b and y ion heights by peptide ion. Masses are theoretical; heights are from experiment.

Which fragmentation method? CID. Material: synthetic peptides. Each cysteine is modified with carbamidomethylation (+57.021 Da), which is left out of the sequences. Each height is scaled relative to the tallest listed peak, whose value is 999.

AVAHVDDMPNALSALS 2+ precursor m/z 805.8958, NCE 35
    377.203[67] = y4
    490.287[50] = y5
    525.737[33] = b10^2+
    561.324[183] = y6
    593.304[33] = b6
    617.798[300] = b12^2+
    661.314[200] = b13^2+
    675.367[50] = y7
    696.832[999] = b14^2+
    708.331[100] = b7
    720.843[33] = y14^2+
    753.375[966] = b15^2+
    770.377[33] = y15^2+
    772.420[233] = y8
    839.372[333] = b8
    903.460[50] = y9
    1050.467[50] = b10
    1121.504[166] = b11
    1234.589[350] = b12
    1321.620[83] = b13
    1392.658[100] = b14

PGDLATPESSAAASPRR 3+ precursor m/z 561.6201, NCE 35
    175.119[10] = y1
    270.108[250] = b3
    383.193[110] = b4
    408.228[20] = y8^2+
    428.273[30] = y3
    451.744[80] = y9^2+
    454.230[110] = b5
    515.305[10] = y4
    516.265[20] = y10^2+
    555.277[220] = b6
    564.791[10] = y11^2+
    586.342[10] = y5
    615.315[480] = y12^2+
    650.834[999] = y13^2+
    652.330[10] = b7
    657.379[10] = y6
    707.376[170] = y14^2+
    728.416[20] = y7
    754.871[20] = b16^2+
    764.889[360] = y15^2+
    793.400[519] = y16^2+

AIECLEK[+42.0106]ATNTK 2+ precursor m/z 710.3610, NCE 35
    248.160[200] = y2
    314.171[80] = b3
    362.203[470] = y3
    463.251[999] = y4
    474.202[130] = b4
    534.288[859] = y5
    553.779[170] = y9^2+
    586.784[10] = b10^2+
    587.286[290] = b5
    618.300[769] = y10^2+
    674.842[40] = y11^2+
    704.394[460] = y6
    716.328[40] = b6
    833.436[849] = y7
    886.434[589] = b7
    946.520[320] = y8
    957.471[879] = b8
    1058.519[519] = b9
    1106.551[529] = y9
    1172.562[310] = b10
    1235.594[230] = y10
    1273.609[170] = b11

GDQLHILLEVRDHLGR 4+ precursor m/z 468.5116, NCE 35
    173.056[122] = b2
    232.140[41] = y2
    241.645[41] = y4^2+
    284.831[143] = y7^3+
    301.114[61] = b3
    327.846[41] = y8^3+
    345.224[61] = y3
    365.540[204] = y9^3+
    377.209[41] = y6^2+
    389.216[102] = b7^2+
    403.235[82] = y10^3+
    414.198[20] = b4
    425.579[224] = b11^3+
    426.744[387] = y7^2+
    440.930[122] = y11^3+
    445.758[184] = b8^2+
    482.283[122] = y4
    486.616[550] = y12^3+
    491.265[367] = y8^2+
    509.607[61] = b13^3+
    510.280[41] = b9^2+
    524.311[999] = y13^3+
    547.807[591] = y9^2+
    551.257[61] = b5
    559.814[82] = b10^2+
    566.997[938] = y14^3+
    604.349[224] = y10^2+
    605.339[143] = y15^3+
    660.891[184] = y11^2+
    664.341[61] = b6
    695.378[20] = b12^2+
    729.420[41] = y12^2+
    763.907[61] = b13^2+
    777.425[61] = b7

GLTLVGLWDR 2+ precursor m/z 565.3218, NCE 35
    175.119[10] = y1
    272.160[50] = b3
    290.146[80] = y2
    385.245[100] = b4
    429.745[20] = y7^2+
    476.225[260] = y3
    480.269[160] = y8^2+
    484.313[549] = b5
    536.811[120] = y9^2+
    541.334[100] = b6
    589.309[130] = y4
    646.331[999] = y5
    654.419[160] = b7
    745.399[290] = y6
    840.498[70] = b8
    858.483[70] = y7
    955.525[20] = b9
    959.531[40] = y8

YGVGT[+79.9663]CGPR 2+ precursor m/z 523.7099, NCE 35
    175.119[140] = y1
    221.092[539] = b2
    245.116[90] = y4^2+
    272.172[230] = y2
    320.160[300] = b3
    329.193[320] = y3
    335.623[60] = y5^2+
    377.182[150] = b4
    413.668[759] = y7^2+
    442.178[380] = y8^2+
    489.224[709] = y4
    558.196[50] = b5
    670.238[160] = y5
    718.227[70] = b6
    727.259[999] = y6
    775.248[40] = b7
    826.328[160] = y7
    872.301[40] = b8
    883.349[210] = y8

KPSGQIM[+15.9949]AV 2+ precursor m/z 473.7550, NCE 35
    185.608[20] = b4^2+
    189.123[360] = y2
    226.155[140] = b2
    306.179[10] = b6^2+
    313.187[50] = b3
    336.159[340] = y3
    370.208[100] = b4
    379.697[390] = b7^2+
    415.215[869] = b8^2+
    449.243[200] = y4
    498.267[180] = b5
    577.301[50] = y5
    611.351[559] = b6
    634.323[50] = y6
    721.355[150] = y7
    758.387[999] = b7
    818.408[50] = y8
    829.424[559] = b8